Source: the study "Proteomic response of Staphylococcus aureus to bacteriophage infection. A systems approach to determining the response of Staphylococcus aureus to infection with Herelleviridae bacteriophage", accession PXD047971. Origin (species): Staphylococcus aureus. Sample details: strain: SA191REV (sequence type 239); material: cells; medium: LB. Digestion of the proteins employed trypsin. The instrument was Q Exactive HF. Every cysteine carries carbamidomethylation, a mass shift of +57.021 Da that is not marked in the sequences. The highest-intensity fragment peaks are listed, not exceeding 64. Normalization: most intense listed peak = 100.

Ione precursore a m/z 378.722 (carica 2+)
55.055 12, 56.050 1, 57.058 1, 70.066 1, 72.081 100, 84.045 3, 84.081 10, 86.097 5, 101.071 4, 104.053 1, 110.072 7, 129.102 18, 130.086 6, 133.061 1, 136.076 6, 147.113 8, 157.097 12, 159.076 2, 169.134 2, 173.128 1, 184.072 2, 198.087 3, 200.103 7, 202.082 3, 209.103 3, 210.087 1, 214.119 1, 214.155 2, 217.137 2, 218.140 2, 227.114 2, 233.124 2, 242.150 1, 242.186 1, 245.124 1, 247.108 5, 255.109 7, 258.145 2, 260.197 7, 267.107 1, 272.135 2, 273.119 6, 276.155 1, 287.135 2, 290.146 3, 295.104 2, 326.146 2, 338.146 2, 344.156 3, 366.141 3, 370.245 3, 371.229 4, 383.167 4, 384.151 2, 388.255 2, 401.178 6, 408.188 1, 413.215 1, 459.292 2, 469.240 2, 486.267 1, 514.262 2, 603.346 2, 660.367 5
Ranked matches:
- RDPLAGK (confidence 90%)
Chemical formula: C32H57N11O10; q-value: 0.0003; Observed mass: 755.429 Da; Stretches of unproven order: R1-D2, L4-G6
Labelled peaks: 70.066 is immonium P, 84.081 is immonium K-NH3, 86.097 is immonium L/I, 129.102 is y1-H2O, 130.086 is y1-NH3, 147.113 is y1, 233.124 is b4-NH3²⁺, 255.109 is b2-NH3, 258.145 is y3-NH3, 272.135 is b2, 370.245 is y4-H2O, 371.229 is y4-NH3, 388.255 is y4